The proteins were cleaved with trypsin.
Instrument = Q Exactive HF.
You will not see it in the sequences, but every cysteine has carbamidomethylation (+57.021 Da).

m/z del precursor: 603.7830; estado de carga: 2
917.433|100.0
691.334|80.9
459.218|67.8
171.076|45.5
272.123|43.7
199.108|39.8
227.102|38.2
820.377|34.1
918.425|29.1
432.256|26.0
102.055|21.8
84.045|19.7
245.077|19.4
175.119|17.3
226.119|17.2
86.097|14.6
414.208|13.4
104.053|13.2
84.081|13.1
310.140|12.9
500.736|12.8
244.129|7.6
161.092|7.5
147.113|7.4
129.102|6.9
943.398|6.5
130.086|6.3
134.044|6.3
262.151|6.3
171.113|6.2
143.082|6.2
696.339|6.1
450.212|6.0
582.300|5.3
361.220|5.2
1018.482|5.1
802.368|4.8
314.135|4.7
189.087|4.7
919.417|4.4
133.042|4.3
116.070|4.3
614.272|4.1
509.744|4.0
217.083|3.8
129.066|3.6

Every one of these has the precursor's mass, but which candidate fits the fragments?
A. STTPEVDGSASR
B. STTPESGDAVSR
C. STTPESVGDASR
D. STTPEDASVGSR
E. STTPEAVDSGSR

The answer is B. Matched b and y ions: 9 for A, 11 for B, 9 for C, 9 for D and 9 for E.

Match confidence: secure, 99%
Marked peaks: 917.433 y9; 691.334 y7; 459.218 y9(2+); 171.076 b2-H2O; 272.123 b3-H2O; 199.108 internal-TP; 227.102 internal-PE; 820.377 y8; 432.256 y4; 102.055 Imm-E; 84.045 Imm-E-H2O; 175.119 y1; 500.736 y10-H2O(2+); 161.092 a2; 262.151 y2; 171.113 internal-AV; 450.212 y9-H2O(2+); 361.220 y3; 1018.482 y10; 802.368 y8-H2O; 314.135 internal-PES; 189.087 b2; 509.744 y10(2+); 217.083 internal-ES